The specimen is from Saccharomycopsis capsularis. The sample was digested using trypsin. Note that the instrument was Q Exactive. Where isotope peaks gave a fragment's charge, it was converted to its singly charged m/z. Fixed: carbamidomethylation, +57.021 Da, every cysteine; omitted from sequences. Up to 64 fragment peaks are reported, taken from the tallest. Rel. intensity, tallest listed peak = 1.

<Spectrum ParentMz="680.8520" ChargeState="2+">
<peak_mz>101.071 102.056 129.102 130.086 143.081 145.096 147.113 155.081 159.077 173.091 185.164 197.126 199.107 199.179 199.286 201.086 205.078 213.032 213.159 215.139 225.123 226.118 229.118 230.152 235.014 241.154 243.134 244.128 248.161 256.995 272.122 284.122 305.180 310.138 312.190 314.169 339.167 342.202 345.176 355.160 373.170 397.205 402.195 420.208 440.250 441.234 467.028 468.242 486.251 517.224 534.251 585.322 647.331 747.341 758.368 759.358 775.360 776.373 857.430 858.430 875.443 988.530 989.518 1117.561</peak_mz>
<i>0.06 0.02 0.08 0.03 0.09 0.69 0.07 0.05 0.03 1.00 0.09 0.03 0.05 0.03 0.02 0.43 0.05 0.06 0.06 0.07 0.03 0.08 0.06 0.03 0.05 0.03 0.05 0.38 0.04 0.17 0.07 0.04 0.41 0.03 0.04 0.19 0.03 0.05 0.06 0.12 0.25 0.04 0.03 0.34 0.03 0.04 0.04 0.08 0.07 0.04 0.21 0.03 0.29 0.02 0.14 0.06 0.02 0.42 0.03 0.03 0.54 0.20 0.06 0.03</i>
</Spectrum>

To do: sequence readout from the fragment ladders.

Precursor neutral mass is 1359.689 Da (m/z 680.8520, charge state 2+).

y series read C-terminus first; origin at water plus a proton (19.018):
y1 147.113: +128.095 = K
y3 305.180: +158.067 = a mass that would fit A + S, or G + T
y4 420.208: +115.028 = D
y6 647.331: +227.123 = a mass that would fit A + R, or L/I + N, or Q + V
y7 776.373: +129.042 = E
y8 875.443: +99.070 = V
y9 988.530: +113.087 = L/I
Subtract the last y ion from the whole peptide (MH+): 372.17 = possibly W + W

b series from the N-terminal end, starting value H+ (1.007):
b2 373.170: +372.163 = possibly W + W
b3 486.251: +113.081 = L/I
b4 585.322: +99.071 = V

These steps get as far as [372.163]LVE[227.123]D[158.067]K, leaving the gaps open. Mass does not tell L from I, so L stands for either.

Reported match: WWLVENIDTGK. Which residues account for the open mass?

Gap 372.163 -> WW (372.159)
Gap 227.123 -> NI (227.127)
Gap 158.067 -> TG (158.069)
Peptide mass: 1359.682 Da (calculated).

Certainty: probable, 85%
Fragment ions: 875.443 = y8, 776.373 = y7, 305.180 = y3, 420.208 = y4, 647.331 = y6, 373.170 = b2, 988.530 = y9, 758.368 = y7-H2O, 355.160 = b2-H2O, 129.102 = y1-H2O, 468.242 = b3-H2O, 147.113 = y1, 486.251 = b3, 759.358 = y7-NH3, 345.176 = a2, 342.202 = int LVE, 585.322 = b4, 130.086 = y1-NH3, 858.430 = y8-NH3, 402.195 = y4-H2O, 857.430 = y8-H2O, 102.056 = imm E